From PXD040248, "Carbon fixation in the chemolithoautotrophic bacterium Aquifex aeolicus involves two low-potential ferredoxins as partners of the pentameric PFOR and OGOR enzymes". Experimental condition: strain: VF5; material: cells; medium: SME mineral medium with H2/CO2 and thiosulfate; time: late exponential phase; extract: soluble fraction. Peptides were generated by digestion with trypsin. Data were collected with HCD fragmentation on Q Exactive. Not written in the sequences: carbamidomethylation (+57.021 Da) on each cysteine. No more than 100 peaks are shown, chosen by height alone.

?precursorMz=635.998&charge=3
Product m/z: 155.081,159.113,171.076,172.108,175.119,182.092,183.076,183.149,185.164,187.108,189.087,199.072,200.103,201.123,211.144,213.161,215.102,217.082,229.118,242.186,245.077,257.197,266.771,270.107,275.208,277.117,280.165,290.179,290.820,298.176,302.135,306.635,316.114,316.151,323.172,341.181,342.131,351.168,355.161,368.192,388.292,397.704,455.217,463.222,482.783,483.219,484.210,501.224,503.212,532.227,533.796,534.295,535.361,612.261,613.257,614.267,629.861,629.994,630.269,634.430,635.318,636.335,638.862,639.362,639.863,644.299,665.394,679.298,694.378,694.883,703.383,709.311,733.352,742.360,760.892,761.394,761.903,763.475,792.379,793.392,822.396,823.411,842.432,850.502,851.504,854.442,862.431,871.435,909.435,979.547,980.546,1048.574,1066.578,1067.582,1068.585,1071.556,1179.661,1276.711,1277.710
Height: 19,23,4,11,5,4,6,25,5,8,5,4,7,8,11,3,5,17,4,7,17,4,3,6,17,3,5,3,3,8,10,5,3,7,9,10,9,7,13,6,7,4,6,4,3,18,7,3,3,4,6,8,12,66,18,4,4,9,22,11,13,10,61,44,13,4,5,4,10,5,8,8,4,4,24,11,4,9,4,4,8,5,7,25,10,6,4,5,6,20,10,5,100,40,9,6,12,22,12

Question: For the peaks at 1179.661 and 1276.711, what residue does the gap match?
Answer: The match is proline (P): gap 97.050, residue mass 97.053.

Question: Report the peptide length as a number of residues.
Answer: Residue count: 17.

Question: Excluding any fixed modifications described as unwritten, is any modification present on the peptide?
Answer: None.

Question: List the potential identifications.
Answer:
  QASVDEPISESEVFIKK: 0.99

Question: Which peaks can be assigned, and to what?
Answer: 1066.578 is y9 | 612.261 is b6-H2O | 638.862 is y11^2+ | 639.362 is y11^2+ 13C | 1067.582 is y9 13C | 850.502 is y7 | 183.149 is int. PI-CO | 760.892 is y13^2+ | 159.113 is int. SV-CO | 630.269 is b6 | 1276.711 is y11 | 979.547 is y8 | 483.219 is b5-H2O | 245.077 is int. DE | 217.082 is int. SE | 275.208 is y2 | 639.863 is y11^2+ 13C2 | 1179.661 is y10 | 535.361 is y4 | 1277.710 is y11 13C | 761.394 is y13^2+ 13C | 211.144 is int. PI | 172.108 is a2 | 302.135 is int. SVD | 694.378 is y12-H2O^2+ | 851.504 is y7 13C | 980.546 is y8 13C | 342.131 is int. DEP | 763.475 is y6 | 1068.585 is y9 13C2 | 629.994 is p-H2O^3+ | 201.123 is int. IS | 298.176 is int. PIS | 703.383 is y12^2+ | 822.396 is b8-H2O | 709.311 is b7-H2O | 534.295 is y9^2+ 13C | 187.108 is int. SV | 200.103 is b2 | 388.292 is y3 | 242.186 is int. IK | 316.151 is int. SEV | 270.107 is b3-NH3 | 183.076 is b2-NH3 | 533.796 is y9^2+ | 368.192 is b4-H2O | 909.435 is b9-H2O | 455.217 is int. DEPI | 871.435 is b16-H2O^2+ | 189.087 is int. SE-CO | 215.102 is int. VD | 1048.574 is y9-H2O | 694.883 is y12-H2O^2+ 13C | 280.165 is int. PIS-H2O | 257.197 is y2-H2O | 182.092 is b2-H2O | 199.072 is int. SE-H2O | 463.222 is int. SEVF | 629.861 is y11-H2O^2+ | 229.118 is int. EV

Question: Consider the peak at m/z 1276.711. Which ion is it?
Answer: The peak at m/z 1276.711 comes from y11, that is, the last 11 residues (PISESEVFIKK), charge 1+.

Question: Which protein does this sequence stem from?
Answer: Flavin-dependent thymidylate synthase (thyX, O66883), residues 217 to 233.

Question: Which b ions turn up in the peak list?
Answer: b2 and b6.

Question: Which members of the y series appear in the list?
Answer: y2, y3, y4, y6, y7, y8, y9, y10, y11, y12 and y13.